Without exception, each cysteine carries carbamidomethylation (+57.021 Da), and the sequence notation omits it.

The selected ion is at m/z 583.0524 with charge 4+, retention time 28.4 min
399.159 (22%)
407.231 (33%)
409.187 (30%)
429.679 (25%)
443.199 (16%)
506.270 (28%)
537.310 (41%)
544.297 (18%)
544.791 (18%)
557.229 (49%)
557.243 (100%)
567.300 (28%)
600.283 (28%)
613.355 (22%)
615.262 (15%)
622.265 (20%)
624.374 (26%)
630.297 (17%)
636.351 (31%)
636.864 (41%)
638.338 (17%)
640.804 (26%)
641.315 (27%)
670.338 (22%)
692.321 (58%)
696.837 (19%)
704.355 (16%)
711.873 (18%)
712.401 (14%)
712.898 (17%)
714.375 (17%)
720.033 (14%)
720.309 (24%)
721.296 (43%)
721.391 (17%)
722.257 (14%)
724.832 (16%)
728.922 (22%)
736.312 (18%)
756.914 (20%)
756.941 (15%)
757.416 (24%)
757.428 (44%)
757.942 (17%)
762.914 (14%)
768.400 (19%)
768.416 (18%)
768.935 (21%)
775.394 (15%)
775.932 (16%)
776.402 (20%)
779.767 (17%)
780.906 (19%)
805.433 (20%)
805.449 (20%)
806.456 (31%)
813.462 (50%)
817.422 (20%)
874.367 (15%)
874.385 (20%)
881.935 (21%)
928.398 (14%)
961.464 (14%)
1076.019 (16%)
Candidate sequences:
#1 [Carbamyl]-RDQNYPGAIAIHHPNVAEKR: 35%
#2 something unlisted: 65%
Peaks accounted for: y7 813.462, y7++ 407.231, y9++ 544.297, y11++ 636.351, y14++ 756.914, y15++ 805.449, y15+++ 537.310, b3 443.199, b4 557.243, b5 720.309, b6++ 409.187, b7 874.385, b8-NH3 928.398, y14++ 13C 757.416

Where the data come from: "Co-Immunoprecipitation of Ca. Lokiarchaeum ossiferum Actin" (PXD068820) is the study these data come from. Sampled organism(s): Candidatus Lokiarchaeum ossiferum. Mild formaldehyde crosslinking, detergent lysis, anti-Lokiactin or IgG magnetic-bead IP; on-bead LysC/trypsin digestion, C18 StageTips; nanoLC (Aurora C18, 60 min gradient) on timsTOF HT in DDA-PASEF mode; FragPipe label-free quantification. Conditions of this sample: material: formaldehyde-crosslinked cell lysate; treatment: IgG beads (control); extract: immunoprecipitation, on-bead digest. Digested with trypsin. For these measurements the instrument was timsTOF HT.